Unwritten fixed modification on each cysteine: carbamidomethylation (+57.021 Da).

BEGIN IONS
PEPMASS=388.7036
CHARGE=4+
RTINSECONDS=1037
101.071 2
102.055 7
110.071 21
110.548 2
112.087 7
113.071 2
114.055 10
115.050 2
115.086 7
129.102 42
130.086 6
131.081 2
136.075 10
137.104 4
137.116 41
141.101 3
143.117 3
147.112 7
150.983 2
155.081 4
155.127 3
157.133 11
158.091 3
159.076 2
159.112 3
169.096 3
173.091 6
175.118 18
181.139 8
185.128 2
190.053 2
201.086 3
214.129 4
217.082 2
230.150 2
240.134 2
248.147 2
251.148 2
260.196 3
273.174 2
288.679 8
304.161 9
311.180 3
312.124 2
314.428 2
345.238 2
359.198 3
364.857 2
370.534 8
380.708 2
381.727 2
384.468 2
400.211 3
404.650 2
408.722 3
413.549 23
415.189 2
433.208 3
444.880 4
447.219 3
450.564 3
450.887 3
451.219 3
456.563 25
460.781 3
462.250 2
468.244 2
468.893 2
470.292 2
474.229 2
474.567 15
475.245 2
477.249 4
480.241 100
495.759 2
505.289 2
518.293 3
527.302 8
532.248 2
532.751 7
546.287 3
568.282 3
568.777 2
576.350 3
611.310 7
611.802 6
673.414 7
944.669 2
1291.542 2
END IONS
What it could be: {"LAEERHNRLEER": "99%"}
Mods: none
Theoretical neutral mass: 1550.7914 Da
Precursor error: -3.9 ppm
Matched intensity: 46%
Backbone bonds with an ion: 10 of 11
Protein's organism: Homo sapiens
Neutral mass: 1550.785 Da
Order taken from the database: N7-R8
Identified fragments: 102.055 -> Imm-E | 110.071 -> Imm-H | 112.087 -> Imm-R-NH3 | 157.133 -> a2 | 158.091 -> y1-NH3 | 173.091 -> int AE-CO | 175.118 -> y1 | 185.128 -> b2 | 201.086 -> int AE | 304.161 -> y2 | 370.534 -> y8^3 | 408.722 -> y6^2 | 413.549 -> y9^3 | 415.189 -> y3-H2O | 433.208 -> y3 | 456.563 -> y10^3 | 468.244 -> y7-H2O^2 | 477.249 -> y7^2 | 480.241 -> y11^3 | 546.287 -> y4 | 611.310 -> y9-NH3^2

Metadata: The sample material stems from Homo sapiens. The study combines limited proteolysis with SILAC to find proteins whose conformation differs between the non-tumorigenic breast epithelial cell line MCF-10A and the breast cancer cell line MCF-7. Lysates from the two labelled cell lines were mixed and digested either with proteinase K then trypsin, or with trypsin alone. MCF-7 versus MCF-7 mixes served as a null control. Sample details: material: cell lysate; method: SILAC, Q Exactive; silac pair: MCF-10A vs MCF-7. Proteins were proteolysed with trypsin. Fragmentation = HCD.